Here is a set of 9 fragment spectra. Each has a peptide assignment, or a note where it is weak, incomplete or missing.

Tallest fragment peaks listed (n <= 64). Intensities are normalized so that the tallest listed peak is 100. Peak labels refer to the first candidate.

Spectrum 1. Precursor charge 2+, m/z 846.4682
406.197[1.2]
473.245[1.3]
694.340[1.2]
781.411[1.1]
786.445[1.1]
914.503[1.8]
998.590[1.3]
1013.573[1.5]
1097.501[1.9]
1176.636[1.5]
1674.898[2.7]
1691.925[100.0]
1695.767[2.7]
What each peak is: y7 at 998.590, b6 at 694.340, prec at 1691.925
Top hit: KESYSVYVYK[hydroxyisobutyryl]VLK
Conf.: unlikely, 25%
Alternatives: KESYSVYVYKVLK[hydroxyisobutyryl] [unlikely, 15%]
Localization is not certain.

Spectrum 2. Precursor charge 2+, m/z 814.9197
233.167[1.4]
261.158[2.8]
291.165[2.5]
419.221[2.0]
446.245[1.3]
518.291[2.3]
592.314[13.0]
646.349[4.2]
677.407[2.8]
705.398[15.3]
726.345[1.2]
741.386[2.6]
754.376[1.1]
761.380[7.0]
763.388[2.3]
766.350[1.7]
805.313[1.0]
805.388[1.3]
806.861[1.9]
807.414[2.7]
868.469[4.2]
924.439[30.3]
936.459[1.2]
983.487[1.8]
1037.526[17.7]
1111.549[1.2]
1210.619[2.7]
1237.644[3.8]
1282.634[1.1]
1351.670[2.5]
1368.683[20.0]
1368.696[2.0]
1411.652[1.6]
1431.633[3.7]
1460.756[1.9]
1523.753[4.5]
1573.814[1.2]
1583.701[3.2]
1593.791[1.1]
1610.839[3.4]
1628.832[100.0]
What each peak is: y3 at 291.165, y4 at 419.221, y5 at 518.291, y6 at 646.349, y7 at 761.380, y8 at 924.439, y9 at 1037.526, y10 at 1237.644, y11 at 1368.683, y12^2 at 741.386, b2 at 261.158, b4 at 592.314, b5 at 705.398, b6 at 868.469, b7 at 983.487, b8 at 1111.549, b9 at 1210.619, y11-17 at 1351.670, a2 at 233.167, a5 at 677.407, prec at 1628.832
Top hit: FLMK[Lactyl]IYDQVQSGK
Conf.: likely, 75%

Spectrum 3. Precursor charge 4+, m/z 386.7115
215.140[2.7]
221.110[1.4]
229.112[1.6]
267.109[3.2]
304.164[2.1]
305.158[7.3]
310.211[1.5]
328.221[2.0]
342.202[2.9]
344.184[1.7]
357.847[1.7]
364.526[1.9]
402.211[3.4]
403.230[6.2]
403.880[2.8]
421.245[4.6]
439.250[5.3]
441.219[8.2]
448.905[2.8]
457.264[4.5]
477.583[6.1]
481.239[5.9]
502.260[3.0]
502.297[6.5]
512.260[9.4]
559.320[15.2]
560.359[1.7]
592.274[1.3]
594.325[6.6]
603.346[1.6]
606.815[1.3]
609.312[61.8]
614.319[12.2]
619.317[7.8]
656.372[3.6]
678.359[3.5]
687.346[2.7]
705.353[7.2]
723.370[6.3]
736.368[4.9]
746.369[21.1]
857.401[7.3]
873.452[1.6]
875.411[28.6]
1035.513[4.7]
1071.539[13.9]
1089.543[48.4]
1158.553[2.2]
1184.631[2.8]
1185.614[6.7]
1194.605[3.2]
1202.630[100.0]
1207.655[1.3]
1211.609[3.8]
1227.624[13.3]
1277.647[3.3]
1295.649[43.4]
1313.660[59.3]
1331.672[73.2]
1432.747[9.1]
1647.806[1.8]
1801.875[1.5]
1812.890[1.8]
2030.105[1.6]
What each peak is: y2 at 304.164, y3 at 441.219, y3^2 at 221.110, y4 at 512.260, y5 at 609.312, y5^2 at 305.158, y6 at 746.369, y7 at 875.411, y8 at 1089.543, y9 at 1202.630, y10 at 1331.672, y11^3 at 477.583, b3 at 342.202, y7-18 at 857.401, y8-18 at 1071.539, y9-18 at 1184.631, y9-17 at 1185.614, y10-18 at 1313.660, int EH at 267.109, int LK[hydroxyisobutyryl] at 328.221, int K[hydroxyisobutyryl]E at 344.184, int ELK[hydroxyisobutyryl] at 457.264, int K[hydroxyisobutyryl]EH at 481.239, int LK[hydroxyisobutyryl]EH at 594.325
Top hit: LVELK[hydroxyisobutyryl]EHPAHER
Conf.: probable, 90%
Formula: C68H110N20O21
Mass error: +0.9 ppm
Share of listed intensity explained: 70%
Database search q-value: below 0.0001
From protein: Coatomer subunit beta (Copb1, Q9JIF7)

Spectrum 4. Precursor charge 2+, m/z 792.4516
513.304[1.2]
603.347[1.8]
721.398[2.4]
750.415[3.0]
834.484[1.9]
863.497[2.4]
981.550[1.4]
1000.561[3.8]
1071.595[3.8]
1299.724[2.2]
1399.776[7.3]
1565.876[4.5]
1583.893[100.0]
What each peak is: y4 at 603.347, y5 at 750.415, y6 at 863.497, y7 at 1000.561, y8 at 1071.595, y12 at 1399.776, b6 at 513.304, b8 at 721.398, b9 at 834.484, b10 at 981.550, prec at 1583.893
Top hit: ALTGGIAHLFK[hydroxyisobutyryl]QNK
Conf.: possible, 40%

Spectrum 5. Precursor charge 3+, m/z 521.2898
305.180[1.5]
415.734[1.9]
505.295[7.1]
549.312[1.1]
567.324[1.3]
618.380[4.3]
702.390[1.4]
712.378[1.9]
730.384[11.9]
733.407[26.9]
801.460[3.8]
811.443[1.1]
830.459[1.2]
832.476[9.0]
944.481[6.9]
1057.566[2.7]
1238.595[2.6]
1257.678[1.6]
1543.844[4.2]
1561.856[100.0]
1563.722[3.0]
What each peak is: y3 at 305.180, y4 at 505.295, y5 at 618.380, y6 at 733.407, y7 at 832.476, b5 at 567.324, b6 at 730.384, b8 at 944.481, b9 at 1057.566, b10 at 1257.678, b5-18 at 549.312, b6-18 at 712.378, b7-18 at 811.443, a6 at 702.390, prec at 1561.856
Top hit: KHTLSYVDIK[Lactyl]TGK
Conf.: likely, 75%

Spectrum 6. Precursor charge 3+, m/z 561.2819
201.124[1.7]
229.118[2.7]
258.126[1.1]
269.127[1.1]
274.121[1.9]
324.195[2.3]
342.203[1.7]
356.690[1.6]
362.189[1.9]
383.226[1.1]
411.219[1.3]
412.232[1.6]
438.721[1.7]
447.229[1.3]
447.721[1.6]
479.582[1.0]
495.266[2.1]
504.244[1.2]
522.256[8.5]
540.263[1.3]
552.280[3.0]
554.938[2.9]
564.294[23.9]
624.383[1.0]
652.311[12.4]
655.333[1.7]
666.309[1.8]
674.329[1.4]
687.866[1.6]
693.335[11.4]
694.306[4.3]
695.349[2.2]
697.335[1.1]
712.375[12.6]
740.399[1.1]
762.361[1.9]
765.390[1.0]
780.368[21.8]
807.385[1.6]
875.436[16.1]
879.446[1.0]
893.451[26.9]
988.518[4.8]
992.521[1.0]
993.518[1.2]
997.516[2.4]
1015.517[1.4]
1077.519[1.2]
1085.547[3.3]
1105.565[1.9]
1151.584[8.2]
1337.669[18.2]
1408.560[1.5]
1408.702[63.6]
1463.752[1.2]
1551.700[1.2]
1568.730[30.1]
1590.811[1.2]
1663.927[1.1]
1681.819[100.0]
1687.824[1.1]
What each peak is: y5 at 712.375, y5^2 at 356.690, y6 at 875.436, y7 at 988.518, y8 at 1151.584, y9 at 1337.669, y10 at 1408.702, y11 at 1568.730, b2 at 274.121, b5 at 694.306, b6 at 807.385, y5-17 at 695.349, y11-17 at 1551.700, a5 at 666.309, prec at 1681.819
Top hit: LC[Carbamidomethyl]AWYLYGEK[hydroxyisobutyryl]HR
Conf.: probable, 85%
Formula: C78H112N20O20S
Mass error: +9.3 ppm
Share of listed intensity explained: 62%
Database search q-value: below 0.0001
From protein: Malonyl-CoA decarboxylase, mitochondrial (Mlycd, Q99J39)

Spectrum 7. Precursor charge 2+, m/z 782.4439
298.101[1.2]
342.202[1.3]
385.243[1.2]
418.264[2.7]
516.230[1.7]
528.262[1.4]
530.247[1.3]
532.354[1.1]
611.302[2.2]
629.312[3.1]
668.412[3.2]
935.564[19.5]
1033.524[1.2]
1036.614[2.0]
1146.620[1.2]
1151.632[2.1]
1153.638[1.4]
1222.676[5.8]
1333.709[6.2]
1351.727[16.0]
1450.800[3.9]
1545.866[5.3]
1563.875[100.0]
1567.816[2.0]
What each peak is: y3 at 418.264, y5 at 668.412, y8 at 935.564, y9 at 1036.614, y10 at 1151.632, y11 at 1222.676, y12 at 1351.727, y13 at 1450.800, b3 at 342.202, b5 at 528.262, b6 at 629.312, b10 at 1033.524, b11 at 1146.620, y12-18 at 1333.709, b6-18 at 611.302, prec at 1563.875, int IGK[hydroxyisobutyryl] at 385.243
Top hit: IVEADTPGIHIGK[hydroxyisobutyryl]K
Conf.: probable, 90%
Formula: C70H118N18O22
Mass error: +4.1 ppm
Share of listed intensity explained: 93%
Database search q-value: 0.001
From protein: Medium-chain specific acyl-CoA dehydrogenase, mitochondrial (Acadm, P45952)

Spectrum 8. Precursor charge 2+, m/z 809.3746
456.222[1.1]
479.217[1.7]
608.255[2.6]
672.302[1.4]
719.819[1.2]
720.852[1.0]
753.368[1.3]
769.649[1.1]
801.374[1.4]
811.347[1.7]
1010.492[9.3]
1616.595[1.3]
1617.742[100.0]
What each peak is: y4 at 456.222, y6 at 672.302, y10 at 1010.492, b3 at 479.217, b4 at 608.255, prec at 1617.742
Top hit: DK[Lactyl]YEPAAVSEHGDK
Conf.: possible, 40%

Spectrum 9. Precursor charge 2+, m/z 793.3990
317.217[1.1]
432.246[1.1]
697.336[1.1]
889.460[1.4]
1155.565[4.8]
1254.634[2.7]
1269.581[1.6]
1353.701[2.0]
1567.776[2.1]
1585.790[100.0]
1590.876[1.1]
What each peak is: y3 at 317.217, y4 at 432.246, y7 at 889.460, y9 at 1155.565, y10 at 1254.634, y11 at 1353.701, b6 at 697.336, b10 at 1269.581, prec at 1585.790
Top hit: TMVVHEK[hydroxyisobutyryl]QDDLGK
Conf.: unlikely, 35%

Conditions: This one is from Mus musculus. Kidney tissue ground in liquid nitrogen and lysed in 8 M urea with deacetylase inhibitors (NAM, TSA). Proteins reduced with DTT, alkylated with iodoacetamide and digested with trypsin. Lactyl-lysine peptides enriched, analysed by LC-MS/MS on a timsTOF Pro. Enzymatic digestion was performed using trypsin. For these measurements the instrument was timsTOF Pro. Fragments with a clear isotope pattern were recalculated as singly charged ions.